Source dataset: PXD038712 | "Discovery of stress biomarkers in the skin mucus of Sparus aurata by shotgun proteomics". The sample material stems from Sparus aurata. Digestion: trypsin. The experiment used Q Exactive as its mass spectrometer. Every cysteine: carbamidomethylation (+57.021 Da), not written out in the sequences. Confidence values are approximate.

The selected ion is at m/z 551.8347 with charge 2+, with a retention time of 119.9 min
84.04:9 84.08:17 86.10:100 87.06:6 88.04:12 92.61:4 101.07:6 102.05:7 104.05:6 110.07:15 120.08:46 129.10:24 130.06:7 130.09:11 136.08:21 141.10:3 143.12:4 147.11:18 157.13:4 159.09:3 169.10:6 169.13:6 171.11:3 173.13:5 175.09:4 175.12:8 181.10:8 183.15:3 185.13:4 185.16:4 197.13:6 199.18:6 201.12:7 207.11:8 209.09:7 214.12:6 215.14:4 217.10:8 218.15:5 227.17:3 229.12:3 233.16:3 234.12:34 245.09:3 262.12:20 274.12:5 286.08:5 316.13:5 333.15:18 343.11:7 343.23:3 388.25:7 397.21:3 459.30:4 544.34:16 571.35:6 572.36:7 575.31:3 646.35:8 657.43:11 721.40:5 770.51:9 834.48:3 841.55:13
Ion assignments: 147.11 (y1); 218.15 (y2); 388.25 (y4); 544.34 (y6); 657.43 (y7); 770.51 (y8); 841.55 (y9); 262.12 (b2); 333.15 (b3); 129.10 (y1-18); 130.09 (y1-17); 201.12 (y2-17); 245.09 (b2-17); 316.13 (b3-17); 87.06 (a1); 234.12 (a2); 143.12 (int LG-28); 157.13 (int AL-28); 171.11 (int LG); 185.13 (int AL); 199.18 (int LL-28); 214.12 (int GVG); 227.17 (int LL); 84.08 (immonium K-17); 86.10 (immonium L/I); 120.08 (immonium F)
Candidate sequences:
#1 NFALLGVGLAK, 99%
PTMs: none
Calculated monoisotopic mass: 1101.6546 Da
Precursor error: +0.2 ppm
Explained intensity: 63%
Bond coverage: 7 of 10
Precursor neutral mass: 1101.655 Da